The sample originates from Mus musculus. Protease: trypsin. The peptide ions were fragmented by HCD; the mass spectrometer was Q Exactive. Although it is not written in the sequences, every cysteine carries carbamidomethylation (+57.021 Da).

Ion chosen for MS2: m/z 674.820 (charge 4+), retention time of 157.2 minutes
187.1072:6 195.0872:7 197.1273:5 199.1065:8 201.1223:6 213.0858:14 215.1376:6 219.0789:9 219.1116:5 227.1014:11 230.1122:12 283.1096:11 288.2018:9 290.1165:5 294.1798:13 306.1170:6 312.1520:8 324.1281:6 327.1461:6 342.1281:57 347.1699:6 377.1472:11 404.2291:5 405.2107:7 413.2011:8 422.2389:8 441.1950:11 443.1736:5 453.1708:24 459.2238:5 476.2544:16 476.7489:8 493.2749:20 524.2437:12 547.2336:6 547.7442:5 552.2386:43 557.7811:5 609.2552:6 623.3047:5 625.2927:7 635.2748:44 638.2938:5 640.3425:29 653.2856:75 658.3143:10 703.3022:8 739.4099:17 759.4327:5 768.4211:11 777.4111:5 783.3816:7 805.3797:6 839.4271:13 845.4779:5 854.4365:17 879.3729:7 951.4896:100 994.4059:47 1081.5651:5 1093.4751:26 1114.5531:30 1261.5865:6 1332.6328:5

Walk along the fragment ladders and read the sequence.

The precursor appears at m/z 674.820 with charge 4+; its neutral mass is 2695.251 Da.

Starting from water plus a proton (19.018), the y series reads from the C-terminus:
y2 294.1798: +275.1620 = possibly F + K (order not shown)
y3 422.2389: +128.0591 = Q
y4 493.2749: +71.0360 = A
y5 640.3425: +147.0676 = F
y6 739.4099: +99.0674 = V
y7 854.4365: +115.0266 = D
y8 951.4896: +97.0531 = P
y9 1114.5531: +163.0635 = Y
y10 1261.5865: +147.0334 = M(+15.99)
y11 1332.6328: +71.0463 = A
How far from the last y ion to MH+? 1363.63 = an unread stretch

b fragments, read from the N-terminus, starting with one proton (1.007):
b2 195.0872: +194.0799 = possibly G + H (order not shown)
b3 324.1281: +129.0409 = E
b4 453.1708: +129.0427 = E
b5 552.2386: +99.0678 = V
b6 653.2856: +101.0470 = T
b8 879.3729: +226.0873 = possibly E + P (order not shown)
b9 994.4059: +115.0330 = D
b10 1093.4751: +99.0692 = V

Between the cleavages of b 1093.4751 and y 1332.6328, by the precursor mass: 271.16 = an unread stretch

Partial sequence: [194.0799]EEVT[226.0873]DV[271.16]AM[+15.9949]YPDVFAQ[275.1620].

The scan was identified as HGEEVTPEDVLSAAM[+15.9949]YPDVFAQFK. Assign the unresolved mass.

Gap 194.0799 -> HG (194.080)
Gap 226.0873 -> PE (226.095)
Gap 271.16 -> LSA (271.153)
Gap 275.1620 -> FK (275.163)
Calculated mass 2695.248 Da; observed 2695.251 Da.

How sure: 99%
Annotation:
y8: 951.4896
b6: 653.2856
internal-PED: 342.1281
b9: 994.4059
b6-18: 635.2748
b5: 552.2386
y9: 1114.5531
y5: 640.3425
b10: 1093.4751
b4: 453.1708
y4: 493.2749
y6: 739.4099
y7: 854.4365
internal-PD: 213.0858
y2: 294.1798
a5: 524.2437
internal-SAA: 230.1122
internal-PE: 227.1014
internal-SAAM[+15.9949]: 377.1472
internal-PEDV: 441.1950
internal-PDVFAQ: 658.3143
internal-AM[+15.9949]: 219.0789
internal-TP: 199.1065
y3: 422.2389
internal-PDV: 312.1520
b2: 195.0872
b8: 879.3729
a6: 625.2927
y3-17: 405.2107
b3-18: 306.1170
internal-FAQ: 347.1699
y10: 1261.5865
b6^2: 327.1461
internal-VT: 201.1223
b3: 324.1281
y3-18: 404.2291
internal-PDVF: 459.2238
b12-18^2: 638.2938
internal-AAM[+15.9949]: 290.1165
y9^2: 557.7811
internal-FA: 219.1116
internal-TPED: 443.1736
y11: 1332.6328